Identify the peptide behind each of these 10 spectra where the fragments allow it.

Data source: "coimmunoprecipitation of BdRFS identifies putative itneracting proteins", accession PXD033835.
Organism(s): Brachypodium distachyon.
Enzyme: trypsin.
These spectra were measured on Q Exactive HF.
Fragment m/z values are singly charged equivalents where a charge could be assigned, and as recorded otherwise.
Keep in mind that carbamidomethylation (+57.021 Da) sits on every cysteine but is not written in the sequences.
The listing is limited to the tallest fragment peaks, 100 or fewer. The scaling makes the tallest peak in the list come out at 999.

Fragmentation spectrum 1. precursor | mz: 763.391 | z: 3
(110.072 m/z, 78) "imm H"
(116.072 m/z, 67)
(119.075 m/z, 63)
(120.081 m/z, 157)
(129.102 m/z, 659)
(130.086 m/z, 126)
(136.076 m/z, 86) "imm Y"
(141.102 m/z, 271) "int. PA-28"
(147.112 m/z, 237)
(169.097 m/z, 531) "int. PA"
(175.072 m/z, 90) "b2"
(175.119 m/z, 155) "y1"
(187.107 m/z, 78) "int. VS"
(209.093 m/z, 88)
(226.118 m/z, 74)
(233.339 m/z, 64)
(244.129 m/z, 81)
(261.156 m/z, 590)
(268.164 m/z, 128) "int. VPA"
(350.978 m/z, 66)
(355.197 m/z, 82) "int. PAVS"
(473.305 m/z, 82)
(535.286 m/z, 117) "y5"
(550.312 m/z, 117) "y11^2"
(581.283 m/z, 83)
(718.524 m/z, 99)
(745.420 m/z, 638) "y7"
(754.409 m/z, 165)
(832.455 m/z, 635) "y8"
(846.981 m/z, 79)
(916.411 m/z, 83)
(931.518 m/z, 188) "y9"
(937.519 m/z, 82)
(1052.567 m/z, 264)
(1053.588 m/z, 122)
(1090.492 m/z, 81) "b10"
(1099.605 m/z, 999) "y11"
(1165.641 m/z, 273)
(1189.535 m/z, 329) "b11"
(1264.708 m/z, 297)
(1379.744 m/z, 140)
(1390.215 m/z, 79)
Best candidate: SSGSYHKEDVVPAVSPLTASTR
Estimated probability: 90%
Intensity explained: 53%
Residues the ladder does not order: G3-V10, P12-A13, P16-L17, T18-T21

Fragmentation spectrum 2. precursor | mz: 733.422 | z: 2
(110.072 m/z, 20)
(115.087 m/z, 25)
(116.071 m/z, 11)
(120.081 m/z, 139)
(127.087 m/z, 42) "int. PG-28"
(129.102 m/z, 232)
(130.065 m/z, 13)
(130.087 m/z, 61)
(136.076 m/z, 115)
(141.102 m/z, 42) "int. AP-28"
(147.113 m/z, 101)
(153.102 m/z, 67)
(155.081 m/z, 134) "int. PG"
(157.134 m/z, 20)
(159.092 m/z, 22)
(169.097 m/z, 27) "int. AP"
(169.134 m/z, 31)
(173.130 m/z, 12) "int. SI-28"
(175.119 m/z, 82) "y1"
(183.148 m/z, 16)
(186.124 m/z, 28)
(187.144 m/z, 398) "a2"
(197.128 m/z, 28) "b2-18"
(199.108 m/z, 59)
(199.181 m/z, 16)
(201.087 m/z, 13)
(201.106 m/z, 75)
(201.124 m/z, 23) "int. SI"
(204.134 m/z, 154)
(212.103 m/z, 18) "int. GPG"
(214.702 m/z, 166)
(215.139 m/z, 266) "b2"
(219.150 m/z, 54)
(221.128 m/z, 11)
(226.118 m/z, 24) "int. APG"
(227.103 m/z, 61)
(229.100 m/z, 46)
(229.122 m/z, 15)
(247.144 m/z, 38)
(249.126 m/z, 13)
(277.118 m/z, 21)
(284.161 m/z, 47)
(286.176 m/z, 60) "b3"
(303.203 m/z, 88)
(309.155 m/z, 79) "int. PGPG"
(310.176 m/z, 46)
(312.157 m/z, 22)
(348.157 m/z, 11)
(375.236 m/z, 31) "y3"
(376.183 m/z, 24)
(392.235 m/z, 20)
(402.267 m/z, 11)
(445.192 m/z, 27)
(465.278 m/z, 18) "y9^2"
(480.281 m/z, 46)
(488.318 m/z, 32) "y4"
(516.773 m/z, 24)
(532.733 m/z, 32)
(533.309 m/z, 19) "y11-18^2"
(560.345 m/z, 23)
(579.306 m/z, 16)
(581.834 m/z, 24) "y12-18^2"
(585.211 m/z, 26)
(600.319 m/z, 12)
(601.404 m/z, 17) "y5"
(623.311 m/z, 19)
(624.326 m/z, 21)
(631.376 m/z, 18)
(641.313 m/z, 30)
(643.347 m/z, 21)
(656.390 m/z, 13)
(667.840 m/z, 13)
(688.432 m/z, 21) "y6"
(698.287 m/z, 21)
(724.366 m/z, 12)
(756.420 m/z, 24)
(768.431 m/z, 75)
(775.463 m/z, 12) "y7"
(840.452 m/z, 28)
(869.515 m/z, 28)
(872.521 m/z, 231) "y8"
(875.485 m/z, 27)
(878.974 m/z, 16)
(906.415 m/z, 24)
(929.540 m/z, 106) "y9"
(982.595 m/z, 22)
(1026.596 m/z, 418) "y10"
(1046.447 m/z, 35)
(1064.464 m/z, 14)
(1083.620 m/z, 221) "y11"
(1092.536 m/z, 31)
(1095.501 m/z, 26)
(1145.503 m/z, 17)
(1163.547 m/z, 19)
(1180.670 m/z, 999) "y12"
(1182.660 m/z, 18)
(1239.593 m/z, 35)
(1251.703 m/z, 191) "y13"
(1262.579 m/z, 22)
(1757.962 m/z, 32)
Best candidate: TLAPGPGPSSILSIR
Estimated probability: 99%
Intensity explained: 56%
Residues the ladder does not order: T1-L2, S13-I14

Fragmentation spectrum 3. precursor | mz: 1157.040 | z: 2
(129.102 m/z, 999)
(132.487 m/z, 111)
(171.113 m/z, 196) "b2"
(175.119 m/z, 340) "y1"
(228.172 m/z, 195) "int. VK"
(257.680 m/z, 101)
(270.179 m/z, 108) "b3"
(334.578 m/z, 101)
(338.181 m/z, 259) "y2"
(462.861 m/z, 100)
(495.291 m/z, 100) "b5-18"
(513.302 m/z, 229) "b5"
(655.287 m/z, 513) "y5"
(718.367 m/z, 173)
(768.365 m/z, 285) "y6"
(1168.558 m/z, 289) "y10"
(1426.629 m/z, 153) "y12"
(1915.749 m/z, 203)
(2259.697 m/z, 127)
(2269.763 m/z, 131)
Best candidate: GLVKDGADMEEGTLEIGMEYR
Estimated probability: 90%
Intensity explained: 57%
Residues the ladder does not order: G1-L2, K4-D5, G6-M9, G12-E15, G17-E19

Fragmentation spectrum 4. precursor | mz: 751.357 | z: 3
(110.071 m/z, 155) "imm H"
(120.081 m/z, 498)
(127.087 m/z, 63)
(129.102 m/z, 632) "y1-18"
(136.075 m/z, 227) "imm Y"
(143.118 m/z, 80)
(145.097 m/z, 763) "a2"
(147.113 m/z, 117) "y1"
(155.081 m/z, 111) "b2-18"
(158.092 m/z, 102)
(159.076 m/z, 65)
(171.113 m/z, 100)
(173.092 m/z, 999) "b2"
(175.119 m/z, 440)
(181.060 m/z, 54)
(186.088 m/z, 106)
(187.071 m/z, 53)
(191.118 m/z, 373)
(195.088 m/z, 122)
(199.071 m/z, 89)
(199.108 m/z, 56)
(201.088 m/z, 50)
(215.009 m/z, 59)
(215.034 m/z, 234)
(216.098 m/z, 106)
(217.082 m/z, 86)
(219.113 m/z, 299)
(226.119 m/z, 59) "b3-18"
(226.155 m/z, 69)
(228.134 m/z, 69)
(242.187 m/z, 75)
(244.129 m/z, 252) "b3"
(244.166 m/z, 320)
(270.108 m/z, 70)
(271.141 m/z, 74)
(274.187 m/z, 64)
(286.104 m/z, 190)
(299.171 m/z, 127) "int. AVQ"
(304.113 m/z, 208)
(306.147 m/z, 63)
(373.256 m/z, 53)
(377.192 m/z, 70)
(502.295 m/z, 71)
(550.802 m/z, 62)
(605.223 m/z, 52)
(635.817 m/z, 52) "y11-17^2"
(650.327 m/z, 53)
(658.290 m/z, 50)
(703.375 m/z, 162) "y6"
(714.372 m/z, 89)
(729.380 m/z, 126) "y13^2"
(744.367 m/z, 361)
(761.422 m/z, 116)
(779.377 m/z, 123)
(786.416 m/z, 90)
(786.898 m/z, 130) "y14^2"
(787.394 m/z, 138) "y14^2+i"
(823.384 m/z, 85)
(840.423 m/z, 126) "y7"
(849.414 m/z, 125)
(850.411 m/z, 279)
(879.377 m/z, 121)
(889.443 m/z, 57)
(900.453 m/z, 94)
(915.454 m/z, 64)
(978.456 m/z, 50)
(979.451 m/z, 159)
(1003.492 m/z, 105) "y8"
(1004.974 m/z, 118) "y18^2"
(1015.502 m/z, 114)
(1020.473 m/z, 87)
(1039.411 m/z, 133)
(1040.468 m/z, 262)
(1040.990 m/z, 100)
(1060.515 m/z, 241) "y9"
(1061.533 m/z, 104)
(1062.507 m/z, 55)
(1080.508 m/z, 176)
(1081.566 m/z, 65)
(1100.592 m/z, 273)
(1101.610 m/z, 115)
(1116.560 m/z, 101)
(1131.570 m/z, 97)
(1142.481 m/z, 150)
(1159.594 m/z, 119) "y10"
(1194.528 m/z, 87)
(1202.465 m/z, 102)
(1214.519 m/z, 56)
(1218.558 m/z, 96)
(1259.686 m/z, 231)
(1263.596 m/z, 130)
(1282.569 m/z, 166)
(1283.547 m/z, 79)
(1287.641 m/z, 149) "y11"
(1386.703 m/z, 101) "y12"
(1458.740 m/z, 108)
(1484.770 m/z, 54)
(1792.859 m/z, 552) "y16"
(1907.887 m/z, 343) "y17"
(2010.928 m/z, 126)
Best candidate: TAATDGYDAVQVGYHGVREDK
Estimated probability: 99%
Intensity explained: 38%
Residues the ladder does not order: T1-A2, G6-Y7, G16-D20

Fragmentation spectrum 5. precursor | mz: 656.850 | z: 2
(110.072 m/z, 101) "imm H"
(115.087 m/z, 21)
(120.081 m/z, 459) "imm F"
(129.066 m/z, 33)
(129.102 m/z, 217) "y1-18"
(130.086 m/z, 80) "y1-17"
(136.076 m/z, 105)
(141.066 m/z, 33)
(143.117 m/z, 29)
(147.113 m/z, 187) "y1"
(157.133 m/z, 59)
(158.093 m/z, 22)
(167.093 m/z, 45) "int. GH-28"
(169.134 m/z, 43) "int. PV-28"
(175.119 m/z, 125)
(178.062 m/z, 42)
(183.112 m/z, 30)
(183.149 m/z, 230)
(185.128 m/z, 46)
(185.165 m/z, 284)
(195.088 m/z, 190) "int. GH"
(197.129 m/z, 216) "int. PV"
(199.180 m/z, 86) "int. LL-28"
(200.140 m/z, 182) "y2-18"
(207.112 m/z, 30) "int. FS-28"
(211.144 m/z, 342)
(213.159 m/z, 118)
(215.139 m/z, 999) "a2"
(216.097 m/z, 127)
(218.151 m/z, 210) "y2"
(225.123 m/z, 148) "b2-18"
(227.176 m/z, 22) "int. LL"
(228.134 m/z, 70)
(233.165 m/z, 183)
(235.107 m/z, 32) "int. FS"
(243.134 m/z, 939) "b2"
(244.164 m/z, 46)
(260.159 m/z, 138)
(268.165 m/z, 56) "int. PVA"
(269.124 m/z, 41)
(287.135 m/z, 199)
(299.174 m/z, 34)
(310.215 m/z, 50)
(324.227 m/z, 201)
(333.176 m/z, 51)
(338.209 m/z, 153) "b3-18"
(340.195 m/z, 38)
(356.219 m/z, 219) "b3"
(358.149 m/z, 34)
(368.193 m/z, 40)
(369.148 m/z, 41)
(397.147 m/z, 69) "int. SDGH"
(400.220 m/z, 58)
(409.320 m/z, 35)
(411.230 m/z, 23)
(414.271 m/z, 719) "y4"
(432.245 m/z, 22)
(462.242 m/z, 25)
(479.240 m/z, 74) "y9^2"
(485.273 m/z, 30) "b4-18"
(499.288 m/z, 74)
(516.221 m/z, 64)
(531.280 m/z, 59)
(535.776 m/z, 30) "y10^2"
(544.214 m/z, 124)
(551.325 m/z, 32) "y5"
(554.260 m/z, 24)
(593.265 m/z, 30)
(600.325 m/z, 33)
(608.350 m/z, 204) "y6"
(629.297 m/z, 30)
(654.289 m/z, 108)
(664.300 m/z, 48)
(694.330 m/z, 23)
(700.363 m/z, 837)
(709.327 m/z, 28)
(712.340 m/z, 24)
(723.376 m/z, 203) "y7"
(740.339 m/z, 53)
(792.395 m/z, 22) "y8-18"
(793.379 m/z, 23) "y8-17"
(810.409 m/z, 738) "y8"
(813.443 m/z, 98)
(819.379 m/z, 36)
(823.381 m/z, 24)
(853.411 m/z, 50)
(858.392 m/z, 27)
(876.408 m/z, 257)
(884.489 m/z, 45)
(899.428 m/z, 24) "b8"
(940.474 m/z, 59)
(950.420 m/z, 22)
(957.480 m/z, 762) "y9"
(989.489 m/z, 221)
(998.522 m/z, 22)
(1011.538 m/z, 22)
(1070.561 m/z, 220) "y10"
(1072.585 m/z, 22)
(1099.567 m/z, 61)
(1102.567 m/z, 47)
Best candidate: ELLFSDGHPVAK
Estimated probability: 99%
Intensity explained: 58%
Residues the ladder does not order: E1-L2, P9-V10

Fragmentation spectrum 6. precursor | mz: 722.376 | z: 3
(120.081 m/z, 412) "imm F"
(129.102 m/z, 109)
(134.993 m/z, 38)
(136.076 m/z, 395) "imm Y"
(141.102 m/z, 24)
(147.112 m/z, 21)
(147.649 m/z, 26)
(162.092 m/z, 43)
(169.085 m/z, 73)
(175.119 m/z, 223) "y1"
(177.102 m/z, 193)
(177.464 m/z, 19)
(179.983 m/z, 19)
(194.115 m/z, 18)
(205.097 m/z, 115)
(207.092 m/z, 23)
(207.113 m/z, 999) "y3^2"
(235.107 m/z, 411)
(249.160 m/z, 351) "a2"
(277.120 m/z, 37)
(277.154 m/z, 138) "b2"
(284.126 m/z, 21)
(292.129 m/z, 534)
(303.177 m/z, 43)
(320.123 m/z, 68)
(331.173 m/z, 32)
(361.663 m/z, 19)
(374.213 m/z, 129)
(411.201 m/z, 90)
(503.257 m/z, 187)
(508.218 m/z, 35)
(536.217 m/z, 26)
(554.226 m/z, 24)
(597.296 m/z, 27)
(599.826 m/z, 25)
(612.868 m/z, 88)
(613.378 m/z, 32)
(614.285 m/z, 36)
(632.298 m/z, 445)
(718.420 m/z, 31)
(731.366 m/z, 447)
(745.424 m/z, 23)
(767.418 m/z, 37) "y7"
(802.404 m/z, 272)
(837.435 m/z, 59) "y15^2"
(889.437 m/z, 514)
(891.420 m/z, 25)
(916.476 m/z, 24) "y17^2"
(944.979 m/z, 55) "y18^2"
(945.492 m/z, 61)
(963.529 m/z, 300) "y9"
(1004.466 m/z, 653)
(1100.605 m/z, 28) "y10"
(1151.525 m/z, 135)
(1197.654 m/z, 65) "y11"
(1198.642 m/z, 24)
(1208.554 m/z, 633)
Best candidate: LYGSAFELSPHPVAVSPTHR
Estimated probability: 90%
Intensity explained: 35%
Residues the ladder does not order: L1-Y2, S4-A5, F6-S9, P12-V13, A14-P17, T18-H19

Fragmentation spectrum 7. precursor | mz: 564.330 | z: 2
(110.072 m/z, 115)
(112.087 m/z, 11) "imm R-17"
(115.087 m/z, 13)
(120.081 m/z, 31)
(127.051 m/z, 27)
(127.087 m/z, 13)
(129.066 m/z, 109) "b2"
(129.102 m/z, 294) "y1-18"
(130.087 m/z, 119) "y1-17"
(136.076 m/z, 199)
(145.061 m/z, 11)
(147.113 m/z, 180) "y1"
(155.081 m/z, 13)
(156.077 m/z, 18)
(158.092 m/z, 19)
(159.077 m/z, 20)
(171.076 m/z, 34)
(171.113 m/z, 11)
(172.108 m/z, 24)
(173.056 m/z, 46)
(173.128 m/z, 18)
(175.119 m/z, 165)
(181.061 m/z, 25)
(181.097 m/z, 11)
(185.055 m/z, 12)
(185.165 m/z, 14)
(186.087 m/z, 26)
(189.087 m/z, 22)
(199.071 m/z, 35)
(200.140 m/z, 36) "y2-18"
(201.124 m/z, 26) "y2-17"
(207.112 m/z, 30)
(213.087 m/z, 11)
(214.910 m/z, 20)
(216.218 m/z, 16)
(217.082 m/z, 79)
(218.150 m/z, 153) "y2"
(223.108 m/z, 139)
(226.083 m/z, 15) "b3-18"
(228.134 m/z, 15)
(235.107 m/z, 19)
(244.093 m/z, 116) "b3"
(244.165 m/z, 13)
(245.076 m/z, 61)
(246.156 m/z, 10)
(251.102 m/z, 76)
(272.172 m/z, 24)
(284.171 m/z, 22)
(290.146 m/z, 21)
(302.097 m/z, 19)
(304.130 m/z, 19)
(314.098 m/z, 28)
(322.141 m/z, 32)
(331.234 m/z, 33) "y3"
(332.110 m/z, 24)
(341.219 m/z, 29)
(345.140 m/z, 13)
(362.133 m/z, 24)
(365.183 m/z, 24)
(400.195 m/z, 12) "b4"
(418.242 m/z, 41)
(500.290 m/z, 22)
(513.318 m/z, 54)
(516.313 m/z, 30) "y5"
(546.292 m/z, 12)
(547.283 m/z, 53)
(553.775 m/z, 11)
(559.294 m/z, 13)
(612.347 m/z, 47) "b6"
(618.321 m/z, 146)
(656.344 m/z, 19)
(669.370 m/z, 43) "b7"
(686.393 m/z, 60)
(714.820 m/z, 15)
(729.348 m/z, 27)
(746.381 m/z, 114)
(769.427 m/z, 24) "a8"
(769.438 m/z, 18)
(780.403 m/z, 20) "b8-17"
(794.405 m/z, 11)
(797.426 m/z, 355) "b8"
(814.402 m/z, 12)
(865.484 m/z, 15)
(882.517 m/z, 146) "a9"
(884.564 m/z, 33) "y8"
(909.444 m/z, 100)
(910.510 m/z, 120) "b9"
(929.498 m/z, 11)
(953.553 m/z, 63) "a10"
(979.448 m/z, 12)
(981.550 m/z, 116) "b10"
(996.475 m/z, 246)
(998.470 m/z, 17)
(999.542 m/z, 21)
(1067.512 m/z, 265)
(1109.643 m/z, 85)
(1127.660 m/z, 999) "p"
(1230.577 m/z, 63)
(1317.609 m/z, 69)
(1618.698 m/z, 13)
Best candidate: AGDRLVGQIAK
Estimated probability: 80%
Alternative assignments: GGERLVGQIAK (confidence 15%)
More than one sequence is compatible with the scan.

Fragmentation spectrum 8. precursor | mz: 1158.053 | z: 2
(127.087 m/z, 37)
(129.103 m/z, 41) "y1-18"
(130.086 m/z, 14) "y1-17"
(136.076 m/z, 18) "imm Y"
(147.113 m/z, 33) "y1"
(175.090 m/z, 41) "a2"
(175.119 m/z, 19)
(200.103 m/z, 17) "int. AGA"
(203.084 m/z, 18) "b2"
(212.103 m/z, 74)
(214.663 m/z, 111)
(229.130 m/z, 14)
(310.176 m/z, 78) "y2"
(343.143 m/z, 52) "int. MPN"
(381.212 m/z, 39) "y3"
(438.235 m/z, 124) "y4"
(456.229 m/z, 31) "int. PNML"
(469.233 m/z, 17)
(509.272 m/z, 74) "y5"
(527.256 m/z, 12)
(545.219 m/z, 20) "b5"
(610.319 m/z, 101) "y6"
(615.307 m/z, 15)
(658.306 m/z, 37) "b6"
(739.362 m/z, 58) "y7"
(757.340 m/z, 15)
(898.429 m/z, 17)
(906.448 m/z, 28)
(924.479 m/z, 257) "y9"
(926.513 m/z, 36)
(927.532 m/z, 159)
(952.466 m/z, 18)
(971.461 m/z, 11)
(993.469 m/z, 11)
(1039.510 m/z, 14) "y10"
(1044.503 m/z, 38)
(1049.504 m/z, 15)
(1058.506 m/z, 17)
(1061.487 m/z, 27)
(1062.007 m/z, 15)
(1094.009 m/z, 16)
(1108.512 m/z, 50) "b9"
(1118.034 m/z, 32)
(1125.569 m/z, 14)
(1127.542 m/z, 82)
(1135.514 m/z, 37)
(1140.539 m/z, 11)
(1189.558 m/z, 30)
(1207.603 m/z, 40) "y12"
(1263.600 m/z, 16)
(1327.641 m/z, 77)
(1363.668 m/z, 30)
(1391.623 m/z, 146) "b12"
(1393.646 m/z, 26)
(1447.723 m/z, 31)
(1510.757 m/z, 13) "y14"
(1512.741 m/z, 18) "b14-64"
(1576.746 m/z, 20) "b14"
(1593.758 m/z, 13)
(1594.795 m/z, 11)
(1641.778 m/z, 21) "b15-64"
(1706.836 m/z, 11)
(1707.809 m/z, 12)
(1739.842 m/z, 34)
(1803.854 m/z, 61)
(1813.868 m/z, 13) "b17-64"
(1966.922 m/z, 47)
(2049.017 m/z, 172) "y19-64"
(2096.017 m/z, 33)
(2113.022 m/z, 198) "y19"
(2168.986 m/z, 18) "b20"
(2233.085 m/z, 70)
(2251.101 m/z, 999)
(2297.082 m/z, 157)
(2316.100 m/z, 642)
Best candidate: AMPNMLM[Oxidation]FRPADGKETAGAYK
Estimated probability: 99%
Intensity explained: 36%
Residues the ladder does not order: A1-M2, P3-M5, F8-R9, P10-A11, G13-K14

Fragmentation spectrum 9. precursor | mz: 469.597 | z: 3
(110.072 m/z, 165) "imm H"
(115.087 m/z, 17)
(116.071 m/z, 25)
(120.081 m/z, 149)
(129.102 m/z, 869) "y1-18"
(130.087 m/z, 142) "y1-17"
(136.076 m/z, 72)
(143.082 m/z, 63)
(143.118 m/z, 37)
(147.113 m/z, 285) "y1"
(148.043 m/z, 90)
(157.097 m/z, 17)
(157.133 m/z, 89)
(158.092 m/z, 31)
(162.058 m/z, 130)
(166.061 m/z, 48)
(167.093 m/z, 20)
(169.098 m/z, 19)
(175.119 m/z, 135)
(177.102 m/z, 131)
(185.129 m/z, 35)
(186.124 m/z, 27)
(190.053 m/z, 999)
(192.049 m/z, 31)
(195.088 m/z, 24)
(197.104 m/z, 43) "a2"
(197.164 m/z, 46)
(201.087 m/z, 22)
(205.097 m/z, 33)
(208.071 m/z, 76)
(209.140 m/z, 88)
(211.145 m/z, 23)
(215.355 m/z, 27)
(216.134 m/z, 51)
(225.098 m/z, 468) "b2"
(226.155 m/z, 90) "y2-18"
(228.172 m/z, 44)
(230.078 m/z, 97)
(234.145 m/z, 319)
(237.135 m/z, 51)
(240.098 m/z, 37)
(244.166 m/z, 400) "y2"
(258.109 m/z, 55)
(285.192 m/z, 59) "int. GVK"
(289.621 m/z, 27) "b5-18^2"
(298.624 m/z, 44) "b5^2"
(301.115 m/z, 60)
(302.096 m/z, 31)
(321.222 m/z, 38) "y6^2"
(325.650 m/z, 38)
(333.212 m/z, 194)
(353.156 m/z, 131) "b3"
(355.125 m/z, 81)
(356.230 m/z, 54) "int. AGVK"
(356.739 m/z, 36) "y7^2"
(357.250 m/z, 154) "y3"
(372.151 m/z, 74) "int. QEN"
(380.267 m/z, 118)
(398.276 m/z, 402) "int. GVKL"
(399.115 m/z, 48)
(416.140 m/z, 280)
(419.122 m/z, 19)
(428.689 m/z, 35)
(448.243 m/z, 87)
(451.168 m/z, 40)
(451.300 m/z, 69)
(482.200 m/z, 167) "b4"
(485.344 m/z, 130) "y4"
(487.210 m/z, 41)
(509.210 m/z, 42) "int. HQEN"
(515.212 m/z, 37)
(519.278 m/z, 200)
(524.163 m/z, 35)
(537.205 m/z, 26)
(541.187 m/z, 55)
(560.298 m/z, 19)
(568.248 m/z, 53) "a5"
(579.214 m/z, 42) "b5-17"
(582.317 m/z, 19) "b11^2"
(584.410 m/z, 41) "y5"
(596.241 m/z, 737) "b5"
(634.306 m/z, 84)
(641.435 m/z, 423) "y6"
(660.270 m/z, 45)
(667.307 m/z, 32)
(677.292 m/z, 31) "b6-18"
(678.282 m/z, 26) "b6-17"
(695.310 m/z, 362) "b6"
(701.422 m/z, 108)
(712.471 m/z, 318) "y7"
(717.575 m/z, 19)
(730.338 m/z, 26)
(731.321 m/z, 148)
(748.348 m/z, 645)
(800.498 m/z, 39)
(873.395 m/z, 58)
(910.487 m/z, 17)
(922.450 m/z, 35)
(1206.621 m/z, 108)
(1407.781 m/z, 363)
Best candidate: SHQENVAGVKLPK
Estimated probability: 99%
Intensity explained: 48%
Residues the ladder does not order: S1-H2

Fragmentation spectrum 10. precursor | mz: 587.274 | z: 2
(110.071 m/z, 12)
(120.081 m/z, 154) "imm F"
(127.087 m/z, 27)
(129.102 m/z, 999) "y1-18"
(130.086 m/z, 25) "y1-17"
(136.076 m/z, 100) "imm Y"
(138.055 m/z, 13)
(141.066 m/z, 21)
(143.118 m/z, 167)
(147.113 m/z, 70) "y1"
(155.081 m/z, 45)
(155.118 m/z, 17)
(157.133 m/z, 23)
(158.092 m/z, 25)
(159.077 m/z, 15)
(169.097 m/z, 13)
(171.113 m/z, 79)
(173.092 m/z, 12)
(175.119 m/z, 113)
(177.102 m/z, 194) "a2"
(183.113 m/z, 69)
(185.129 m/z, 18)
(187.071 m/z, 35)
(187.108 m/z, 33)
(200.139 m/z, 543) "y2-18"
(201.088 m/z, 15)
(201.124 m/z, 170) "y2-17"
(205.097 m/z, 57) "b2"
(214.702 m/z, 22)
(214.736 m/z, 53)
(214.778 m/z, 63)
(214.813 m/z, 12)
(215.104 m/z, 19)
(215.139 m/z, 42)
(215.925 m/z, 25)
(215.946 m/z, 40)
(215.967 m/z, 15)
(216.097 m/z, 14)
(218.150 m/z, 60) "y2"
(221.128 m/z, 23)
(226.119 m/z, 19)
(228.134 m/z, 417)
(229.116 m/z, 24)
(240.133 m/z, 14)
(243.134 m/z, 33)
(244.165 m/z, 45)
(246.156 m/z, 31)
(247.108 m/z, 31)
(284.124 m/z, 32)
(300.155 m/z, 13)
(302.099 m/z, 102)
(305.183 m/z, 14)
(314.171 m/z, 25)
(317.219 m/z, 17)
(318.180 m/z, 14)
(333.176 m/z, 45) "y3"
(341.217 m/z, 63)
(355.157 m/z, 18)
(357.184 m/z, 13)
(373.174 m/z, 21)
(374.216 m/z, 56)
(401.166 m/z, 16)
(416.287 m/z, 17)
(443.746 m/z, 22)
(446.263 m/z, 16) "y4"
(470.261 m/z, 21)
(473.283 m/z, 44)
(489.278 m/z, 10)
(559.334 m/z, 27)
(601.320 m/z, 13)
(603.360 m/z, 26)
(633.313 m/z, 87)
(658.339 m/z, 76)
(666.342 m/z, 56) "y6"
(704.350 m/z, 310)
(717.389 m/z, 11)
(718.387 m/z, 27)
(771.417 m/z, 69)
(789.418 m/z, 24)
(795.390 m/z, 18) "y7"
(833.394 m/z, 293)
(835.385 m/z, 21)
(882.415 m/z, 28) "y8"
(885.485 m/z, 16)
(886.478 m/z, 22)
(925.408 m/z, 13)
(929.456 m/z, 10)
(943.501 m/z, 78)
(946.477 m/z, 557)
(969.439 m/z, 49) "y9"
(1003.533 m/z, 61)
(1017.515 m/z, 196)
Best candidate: GFSSEGYIDAK
Estimated probability: 99%
Intensity explained: 38%
Residues the ladder does not order: G1-F2, G6-Y7